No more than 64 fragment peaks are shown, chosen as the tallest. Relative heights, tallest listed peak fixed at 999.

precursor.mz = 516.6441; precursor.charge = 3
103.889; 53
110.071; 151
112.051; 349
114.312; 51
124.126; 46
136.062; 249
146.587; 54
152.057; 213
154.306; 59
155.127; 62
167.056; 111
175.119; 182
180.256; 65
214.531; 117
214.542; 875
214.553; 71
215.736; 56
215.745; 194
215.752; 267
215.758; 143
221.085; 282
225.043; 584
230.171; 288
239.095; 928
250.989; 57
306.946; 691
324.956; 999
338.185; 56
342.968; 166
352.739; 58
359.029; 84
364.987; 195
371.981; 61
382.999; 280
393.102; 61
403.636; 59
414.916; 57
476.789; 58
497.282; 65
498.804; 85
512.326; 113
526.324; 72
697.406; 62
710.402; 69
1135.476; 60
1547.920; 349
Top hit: (+229.16)-NHK(+229.16)GGVPPQR (0.90)
Chemical formula: C62[13C]8H116N20[15N]2O17
Calculated mass: 1546.9098 Da
Mass error: +0.4 ppm
Explained intensity: 13%
Cleavages seen: 3 of 9
Protein match: Small ribosomal subunit protein mS40 (MRPS18B, Q9Y676)
Location: 80-89
Protein's organism: Homo sapiens
Peak labels:
103.889; 53 [?]
110.071; 151 [imm(H)]
112.051; 349 [?]
114.312; 51 [?]
124.126; 46 [?]
136.062; 249 [?]
146.587; 54 [?]
152.057; 213 [?]
154.306; 59 [?]
155.127; 62 [?]
167.056; 111 [?]
175.119; 182 [y1]
180.256; 65 [?]
214.531; 117 [?]
214.542; 875 [?]
214.553; 71 [?]
215.736; 56 [?]
215.745; 194 [?]
215.752; 267 [?]
215.758; 143 [?]
221.085; 282 [?]
225.043; 584 [?]
230.171; 288 [tag ion]
239.095; 928 [?]
250.989; 57 [?]
306.946; 691 [?]
324.956; 999 [?]
338.185; 56 [?]
342.968; 166 [?]
352.739; 58 [?]
359.029; 84 [?]
364.987; 195 [?]
371.981; 61 [?]
382.999; 280 [?]
393.102; 61 [?]
403.636; 59 [?]
414.916; 57 [?]
476.789; 58 [b5^2]
497.282; 65 [y4]
498.804; 85 [?]
512.326; 113 [?]
526.324; 72 [b6^2]
697.406; 62 [?]
710.402; 69 [?]
1135.476; 60 [?]
1547.920; 349 [p]

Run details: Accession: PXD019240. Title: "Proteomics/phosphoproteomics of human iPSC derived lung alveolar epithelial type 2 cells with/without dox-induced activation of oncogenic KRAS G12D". In terms of species, the sample is from Homo sapiens. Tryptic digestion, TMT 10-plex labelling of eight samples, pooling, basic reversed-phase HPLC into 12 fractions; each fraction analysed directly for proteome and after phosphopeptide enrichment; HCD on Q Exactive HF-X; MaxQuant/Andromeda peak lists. Sample details: strain: iPSC line with NKX2-1 GFP and SFTPC tdTomato reporters; material: iPSC-derived alveolar epithelial type 2 cells; genotype: doxycycline-inducible KRAS G12D in AAVS1; extract: whole proteome; tmt mix: doxycycline vs vehicle. The protease here was trypsin. The measurements were made on Q Exactive HF-X. Fragments with a clear isotope pattern were recalculated as singly charged ions.